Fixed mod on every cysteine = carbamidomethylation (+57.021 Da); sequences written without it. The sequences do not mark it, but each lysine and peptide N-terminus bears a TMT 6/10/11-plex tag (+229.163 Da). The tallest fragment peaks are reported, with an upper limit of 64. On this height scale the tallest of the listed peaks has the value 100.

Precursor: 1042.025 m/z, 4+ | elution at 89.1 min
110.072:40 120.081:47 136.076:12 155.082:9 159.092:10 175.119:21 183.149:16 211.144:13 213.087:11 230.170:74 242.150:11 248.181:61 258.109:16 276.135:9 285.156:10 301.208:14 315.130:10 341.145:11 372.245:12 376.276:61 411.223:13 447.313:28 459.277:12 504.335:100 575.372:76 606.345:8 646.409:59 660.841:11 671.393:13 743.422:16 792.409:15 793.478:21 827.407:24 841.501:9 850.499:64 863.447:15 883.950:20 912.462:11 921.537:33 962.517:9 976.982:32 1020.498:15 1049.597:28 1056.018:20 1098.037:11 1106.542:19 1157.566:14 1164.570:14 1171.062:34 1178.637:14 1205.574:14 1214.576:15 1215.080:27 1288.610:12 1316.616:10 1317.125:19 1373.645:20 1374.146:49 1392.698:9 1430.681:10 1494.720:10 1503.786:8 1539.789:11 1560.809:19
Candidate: AASFGEAVSDRFGELGESATESFGNLQEGAAGFAAGAK (high, 99%)
PTMs: only the fixed ones
Intensity explained: 76%
Peak assignments: 376.276 is y(1), 447.313 is y(2), 504.335 is y(3), 575.372 is y(4), 646.409 is y(5), 793.478 is y(6), 850.499 is y(7), 921.537 is y(8), 1049.597 is y(10), 1178.637 is y(11), 301.208 is b(1), 372.245 is b(2), 459.277 is b(3), 606.345 is b(4), 792.409 is b(6), 863.447 is b(7), 962.517 is b(8), 1164.570 is b(10), 660.841 is b(11) 2+, 827.407 is b(14) 2+, 883.950 is b(15) 2+, 912.462 is b(16) 2+, 976.982 is b(17) 2+, 1020.498 is b(18) 2+, 1056.018 is b(19) 2+, 1106.542 is b(20) 2+, 1171.062 is b(21) 2+, 1214.576 is b(22) 2+, 1316.616 is b(24) 2+, 1373.645 is b(25) 2+, 1098.037 is b(20)-NH3 2+, 1205.574 is b(22)-H2O 2+, 242.150 is internal LQ, 258.109 is internal QE, 276.135 is internal AGF, 285.156 is internal GNL, 315.130 is internal QEG, 120.081 is imm. F, 230.170 is cleaved tag, 1215.080 is b(22) 2+ 13C, 1317.125 is b(24) 2+ 13C, 1374.146 is b(25) 2+ 13C

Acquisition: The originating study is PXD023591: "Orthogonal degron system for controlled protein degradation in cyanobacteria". The sample originates from Synechococcus elongatus PCC 7942 = FACHB-805. Conditions of this sample: strain: PCC 7942; method: TMT labelling, nanoLC-MS/MS Q Exactive HF-X, HCD DDA; mixed conditions: uninduced, 2 h induced, 4 h induced degron system (3 replicates each). Digest: trypsin.